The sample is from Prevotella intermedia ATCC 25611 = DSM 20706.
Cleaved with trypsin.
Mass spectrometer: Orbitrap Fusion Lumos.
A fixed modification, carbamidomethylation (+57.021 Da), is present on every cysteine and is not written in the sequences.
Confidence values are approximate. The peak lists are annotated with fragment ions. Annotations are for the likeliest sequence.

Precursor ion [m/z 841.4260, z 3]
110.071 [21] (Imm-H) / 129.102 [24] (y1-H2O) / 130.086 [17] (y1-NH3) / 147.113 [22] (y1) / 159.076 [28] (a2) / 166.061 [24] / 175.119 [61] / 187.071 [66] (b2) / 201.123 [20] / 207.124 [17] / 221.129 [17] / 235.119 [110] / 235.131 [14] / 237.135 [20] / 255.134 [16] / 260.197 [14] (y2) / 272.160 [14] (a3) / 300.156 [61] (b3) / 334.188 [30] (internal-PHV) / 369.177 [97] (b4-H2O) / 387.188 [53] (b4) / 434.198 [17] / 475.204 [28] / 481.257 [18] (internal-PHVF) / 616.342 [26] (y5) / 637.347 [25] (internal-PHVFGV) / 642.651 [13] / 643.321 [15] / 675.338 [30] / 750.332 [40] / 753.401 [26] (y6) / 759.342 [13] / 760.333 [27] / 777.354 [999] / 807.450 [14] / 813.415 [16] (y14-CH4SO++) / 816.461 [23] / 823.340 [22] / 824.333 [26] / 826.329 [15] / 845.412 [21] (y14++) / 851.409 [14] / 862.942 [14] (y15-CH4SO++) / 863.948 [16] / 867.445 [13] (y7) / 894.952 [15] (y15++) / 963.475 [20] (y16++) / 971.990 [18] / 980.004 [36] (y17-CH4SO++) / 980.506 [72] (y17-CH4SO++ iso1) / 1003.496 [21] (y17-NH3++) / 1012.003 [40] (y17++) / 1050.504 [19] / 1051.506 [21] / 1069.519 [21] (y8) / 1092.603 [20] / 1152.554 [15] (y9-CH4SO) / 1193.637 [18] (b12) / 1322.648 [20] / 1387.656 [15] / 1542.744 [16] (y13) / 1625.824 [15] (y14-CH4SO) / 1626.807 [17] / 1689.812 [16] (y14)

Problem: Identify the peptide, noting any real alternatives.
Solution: DALSLPHVFGVGLM[Oxidation]W[Oxidation]NHNNQLK - 0.90